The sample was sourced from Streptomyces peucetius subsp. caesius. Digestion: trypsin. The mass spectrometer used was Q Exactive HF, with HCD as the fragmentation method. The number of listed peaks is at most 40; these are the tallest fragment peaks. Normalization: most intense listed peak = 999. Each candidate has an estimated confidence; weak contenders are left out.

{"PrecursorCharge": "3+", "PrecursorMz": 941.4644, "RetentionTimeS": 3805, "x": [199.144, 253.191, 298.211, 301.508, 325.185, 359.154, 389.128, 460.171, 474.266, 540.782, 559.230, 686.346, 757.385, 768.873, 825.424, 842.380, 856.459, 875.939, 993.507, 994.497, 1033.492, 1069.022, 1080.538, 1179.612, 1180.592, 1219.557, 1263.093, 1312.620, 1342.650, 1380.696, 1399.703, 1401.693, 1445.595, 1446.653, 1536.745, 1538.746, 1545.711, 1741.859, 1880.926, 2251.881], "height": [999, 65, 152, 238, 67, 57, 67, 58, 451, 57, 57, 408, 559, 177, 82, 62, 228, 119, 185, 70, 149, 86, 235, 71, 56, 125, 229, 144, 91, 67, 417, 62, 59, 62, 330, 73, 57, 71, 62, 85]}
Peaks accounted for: 474.266 -> y4 | 856.459 -> y8 | 993.507 -> y9 | 1080.538 -> y10 | 540.782 -> y10^2 | 1179.612 -> y11 | 1342.650 -> y12 | 1399.703 -> y13 | 1536.745 -> y14 | 768.873 -> y14^2 | 825.424 -> y15^2 | 875.939 -> y16^2 | 1219.557 -> y22^2 | 1263.093 -> y23^2 | 1312.620 -> y24^2 | 199.144 -> b2 | 298.211 -> b3 | 686.346 -> b7 | 757.385 -> b8 | 1033.492 -> b19^2 | 1069.022 -> b20^2 | 359.154 -> internal-VSGD | 389.128 -> internal-SGDE
Top hit: VVVSGDEAWETIHGYVSHVAPDLADR
Est. probability: 0.99
Competing matches: none close
Modified residues: none; Theoretical neutral mass: 2821.3671 Da; Precursor error: +1.5 ppm; Explained intensity: 81%; Cleavages seen: 17 of 25; Source protein: Rne/Rng family ribonuclease (OGH68_11815, A0ABY6I5J3); Measured neutral mass: 2821.371 Da; Residues whose order the peaks leave open: G5-E7, W9-E10, P21-D22, L23-R26